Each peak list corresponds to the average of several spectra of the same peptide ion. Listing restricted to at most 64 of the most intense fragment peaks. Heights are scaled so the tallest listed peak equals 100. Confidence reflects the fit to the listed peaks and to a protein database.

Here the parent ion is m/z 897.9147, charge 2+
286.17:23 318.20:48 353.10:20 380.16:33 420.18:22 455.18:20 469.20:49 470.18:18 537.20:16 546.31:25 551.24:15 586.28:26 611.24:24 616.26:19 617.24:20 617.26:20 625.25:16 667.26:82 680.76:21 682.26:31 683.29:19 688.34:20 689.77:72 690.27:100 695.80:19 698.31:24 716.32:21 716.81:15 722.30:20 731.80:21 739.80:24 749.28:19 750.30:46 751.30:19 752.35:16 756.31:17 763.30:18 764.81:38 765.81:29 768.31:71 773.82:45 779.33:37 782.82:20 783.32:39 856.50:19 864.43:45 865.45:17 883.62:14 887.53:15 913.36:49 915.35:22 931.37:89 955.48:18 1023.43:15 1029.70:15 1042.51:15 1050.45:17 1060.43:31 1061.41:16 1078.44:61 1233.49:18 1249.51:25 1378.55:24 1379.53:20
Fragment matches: 318.20 is y(3) +SVL | 546.31 is y(5) +EV | 864.43 is y(8) +FGN | 455.18 is b(4) | 667.26 is b(6) +PD | 768.31 is b(7) +T | 931.37 is b(8) +Y | 1078.44 is b(9) +F | 1249.51 is b(11) +GN | 1378.55 is b(12) +E | 380.16 is b(3)-H2O | 750.30 is b(7)-H2O | 913.36 is b(8)-H2O | 1060.43 is b(9)-H2O | 1050.45 is a(9) | 286.17 is VSV internal | 469.20 is TYFG internal | 751.30 is b(7)-H2O isotope | 865.45 is y(8) isotope | 1379.53 is b(12) isotope
Best candidate: FSYGPDTYFGNEVSVL (almost certain)
Formula: C84H115N17O27
Calculated monoisotopic mass: 1793.8148 Da
Explained intensity: 43%
Cleavages seen: 8 of 15

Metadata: Sample origin: Zea mays. Fragmentation was done with CID.